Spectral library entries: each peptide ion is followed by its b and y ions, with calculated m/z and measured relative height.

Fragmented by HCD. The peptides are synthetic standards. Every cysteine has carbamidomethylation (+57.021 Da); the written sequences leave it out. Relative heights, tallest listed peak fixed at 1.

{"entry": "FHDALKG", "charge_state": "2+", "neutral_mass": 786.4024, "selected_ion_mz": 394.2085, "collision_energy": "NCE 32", "mz": [204.134, 285.135, 317.218, 320.674, 388.255, 400.162, 471.199, 503.282, 584.283, 640.341], "rel_int": [0.620, 1.000, 0.080, 0.760, 0.100, 0.640, 0.660, 0.280, 0.130, 0.120], "assignment": ["y2", "b2", "y3", "y6++", "y4", "b3", "b4", "y5", "b5", "y6"]}

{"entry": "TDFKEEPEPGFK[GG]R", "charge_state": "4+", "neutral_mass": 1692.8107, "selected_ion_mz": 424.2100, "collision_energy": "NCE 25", "mz": [175.119, 217.082, 240.138, 282.666, 315.503, 359.703, 364.150, 375.669, 417.257, 424.195, 472.751, 488.717, 493.253, 531.595, 564.325, 621.347, 665.841, 718.399, 750.330, 760.357, 847.383, 976.426], "rel_int": [0.050, 0.200, 0.030, 0.020, 0.040, 1.000, 0.020, 0.030, 0.130, 0.160, 0.050, 0.090, 0.040, 0.020, 0.180, 0.240, 0.020, 0.480, 0.200, 0.160, 0.030, 0.070], "assignment": ["y1", "b2", "y5+++", "y3++", "y7+++", "y5++", "b3", "b6++", "y2", "b7++", "y7++", "b8++", "y11+++", "y12+++", "y3", "y4", "y10++", "y5", "b6", "b12++", "b7", "b8"]}

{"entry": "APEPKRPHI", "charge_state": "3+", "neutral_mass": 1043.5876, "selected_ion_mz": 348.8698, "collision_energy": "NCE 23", "mz": [132.102, 169.097, 298.140, 366.214, 374.235, 438.756, 457.254, 487.283, 522.315, 650.410, 747.462], "rel_int": [0.047, 0.047, 0.031, 0.031, 0.500, 0.078, 0.078, 1.000, 0.016, 0.031, 0.375], "assignment": ["y1", "b2", "b3", "y3", "y6++", "y7++", "b8++", "y8++", "y4", "y5", "y6"]}

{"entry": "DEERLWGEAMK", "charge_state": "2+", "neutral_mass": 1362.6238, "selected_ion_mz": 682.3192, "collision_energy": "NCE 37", "mz": [147.113, 245.077, 278.153, 349.190, 374.119, 415.196, 443.706, 478.233, 495.763, 508.228, 530.221, 535.254, 560.284, 624.806, 643.305, 721.334, 829.384, 834.418, 886.405, 990.519, 1015.448, 1086.485, 1217.526], "rel_int": [0.840, 0.100, 0.340, 0.200, 0.030, 0.040, 0.040, 0.030, 0.010, 0.030, 0.210, 0.130, 0.080, 0.050, 0.150, 0.100, 0.150, 0.050, 0.330, 0.020, 1.000, 0.540, 0.120], "assignment": ["y1", "b2", "y2", "y3", "b3", "b6++", "b7++", "y4", "y8++", "b8++", "b4", "y5", "y9++", "y10++", "b5", "y6", "b6", "y7", "b7", "y8", "b8", "b9", "b10"]}

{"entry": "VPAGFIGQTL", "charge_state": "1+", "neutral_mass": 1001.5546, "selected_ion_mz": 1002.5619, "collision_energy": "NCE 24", "mz": [197.128, 325.187, 361.208, 418.230, 472.255, 531.314, 585.340, 642.361, 678.382, 735.404, 770.420, 806.441, 871.467, 903.493], "rel_int": [0.030, 0.010, 0.020, 0.020, 0.310, 0.170, 1.000, 0.250, 0.080, 0.160, 0.870, 0.080, 0.630, 0.340], "assignment": ["b2", "b4", "y3", "y4", "b5", "y5", "b6", "b7", "y6", "y7", "b8", "y8", "b9", "y9"]}

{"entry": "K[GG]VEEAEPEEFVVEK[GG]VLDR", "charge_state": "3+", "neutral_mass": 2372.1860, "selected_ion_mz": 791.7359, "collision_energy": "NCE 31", "mz": [175.119, 290.146, 342.214, 403.230, 471.256, 486.777, 502.298, 513.741, 536.311, 578.262, 600.299, 651.796, 671.336, 674.367, 701.330, 744.436, 787.415, 800.378, 873.479, 972.547, 1016.497, 1026.474, 1071.616, 1155.516, 1218.684, 1302.585, 1347.727, 1573.822], "rel_int": [0.120, 0.140, 0.110, 0.120, 0.120, 0.090, 0.230, 0.050, 0.040, 0.130, 0.040, 0.090, 0.090, 1.000, 0.040, 0.230, 0.240, 0.420, 0.470, 0.780, 0.080, 0.110, 0.210, 0.240, 0.120, 0.070, 0.070, 0.040], "assignment": ["y1", "y2", "b2", "y3", "b3", "y7++", "y4", "b8++", "y8++", "b9++", "b4", "b10++", "b5", "y10++", "b11++", "y5", "y12++", "b6", "y6", "y7", "y16++", "b8", "y8", "b9", "y9", "b10", "y10", "y12"]}

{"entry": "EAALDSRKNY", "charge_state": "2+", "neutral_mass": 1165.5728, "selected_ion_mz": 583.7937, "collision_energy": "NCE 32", "mz": [182.081, 201.087, 272.124, 296.124, 334.180, 391.693, 424.219, 436.235, 448.235, 483.754, 493.257, 519.272, 580.320, 667.352, 782.379, 871.463, 895.463, 966.500, 985.506, 1037.537], "rel_int": [0.070, 0.330, 0.280, 0.050, 0.080, 0.070, 0.050, 0.030, 0.250, 0.400, 0.240, 0.210, 0.040, 0.510, 1.000, 0.080, 0.510, 0.550, 0.040, 0.040], "assignment": ["y1", "b2", "b3", "y2", "y5++", "y6++", "y3", "b8++", "y7++", "y8++", "b9++", "y9++", "y4", "y5", "y6", "b8", "y7", "y8", "b9", "y9"]}

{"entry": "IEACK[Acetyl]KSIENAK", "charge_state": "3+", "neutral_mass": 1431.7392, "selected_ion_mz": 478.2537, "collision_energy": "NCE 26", "mz": [147.113, 218.150, 243.134, 332.193, 461.235, 480.280, 560.295, 574.320, 595.814, 660.335, 661.352, 789.446, 959.552], "rel_int": [0.020, 0.010, 0.160, 0.020, 0.020, 0.030, 0.100, 0.020, 1.000, 0.800, 0.120, 0.040, 0.020], "assignment": ["y1", "y2", "b2", "y3", "y4", "y8++", "y9++", "y5", "y10++", "y11++", "y6", "y7", "y8"]}

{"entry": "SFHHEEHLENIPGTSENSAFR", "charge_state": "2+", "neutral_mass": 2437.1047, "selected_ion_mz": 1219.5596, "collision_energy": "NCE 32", "mz": [175.119, 322.187, 372.167, 480.257, 509.226, 594.299, 638.268, 767.311, 810.374, 904.370, 911.422, 968.443, 1017.454, 1033.980, 1065.496, 1102.509, 1146.496, 1178.580, 1260.539, 1292.623, 1373.623, 1421.666, 1534.750, 1671.808, 1800.851, 1929.894], "rel_int": [0.070, 0.023, 0.186, 0.023, 0.140, 0.093, 0.186, 0.209, 0.047, 0.163, 0.023, 0.070, 0.140, 0.279, 1.000, 0.233, 0.116, 0.093, 0.186, 0.163, 0.349, 0.186, 0.140, 0.186, 0.093, 0.093], "assignment": ["y1", "y2", "b3", "y4", "b4", "y5", "b5", "b6", "y7", "b7", "y8", "y9", "b8", "y18++", "y10", "y19++", "b9", "y11", "b10", "y12", "b11", "y13", "y14", "y15", "y16", "y17"]}